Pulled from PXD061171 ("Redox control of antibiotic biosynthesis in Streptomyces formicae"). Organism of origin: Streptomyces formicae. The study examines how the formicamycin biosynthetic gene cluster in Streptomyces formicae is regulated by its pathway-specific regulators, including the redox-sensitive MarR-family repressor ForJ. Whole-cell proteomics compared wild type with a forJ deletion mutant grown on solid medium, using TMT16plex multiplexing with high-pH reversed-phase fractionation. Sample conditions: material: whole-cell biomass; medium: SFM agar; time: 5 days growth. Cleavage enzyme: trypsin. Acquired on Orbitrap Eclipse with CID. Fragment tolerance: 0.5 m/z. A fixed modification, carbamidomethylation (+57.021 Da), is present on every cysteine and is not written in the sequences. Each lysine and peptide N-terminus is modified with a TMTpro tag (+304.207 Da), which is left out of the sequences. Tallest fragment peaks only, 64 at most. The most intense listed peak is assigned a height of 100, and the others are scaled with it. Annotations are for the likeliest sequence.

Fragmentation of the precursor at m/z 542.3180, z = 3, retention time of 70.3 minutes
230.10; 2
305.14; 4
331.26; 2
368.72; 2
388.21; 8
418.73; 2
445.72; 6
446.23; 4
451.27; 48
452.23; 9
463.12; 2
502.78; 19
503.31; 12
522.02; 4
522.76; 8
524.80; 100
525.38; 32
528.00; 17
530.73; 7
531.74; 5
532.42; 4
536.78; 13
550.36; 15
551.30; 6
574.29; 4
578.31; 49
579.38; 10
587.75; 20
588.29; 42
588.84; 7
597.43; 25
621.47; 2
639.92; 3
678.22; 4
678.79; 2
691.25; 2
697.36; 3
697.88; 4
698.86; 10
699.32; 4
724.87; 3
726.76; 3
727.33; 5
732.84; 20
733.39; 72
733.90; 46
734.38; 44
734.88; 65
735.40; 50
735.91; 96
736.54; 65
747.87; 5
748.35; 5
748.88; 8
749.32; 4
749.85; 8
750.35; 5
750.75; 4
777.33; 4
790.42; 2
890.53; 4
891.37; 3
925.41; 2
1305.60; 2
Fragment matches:
451.27 → y1
550.36 → y2
621.47 → y3
735.40 → y4
777.33 → b4
890.53 → b5
445.72 → b5++
502.78 → b6++
588.29 → b8++
532.42 → y2-H2O
452.23 → y1 iso1
551.30 → y2 iso1
Sequence: DLDELNAVK, probability 90%
Intensity explained: 20%
Bonds covered: 5 of 8
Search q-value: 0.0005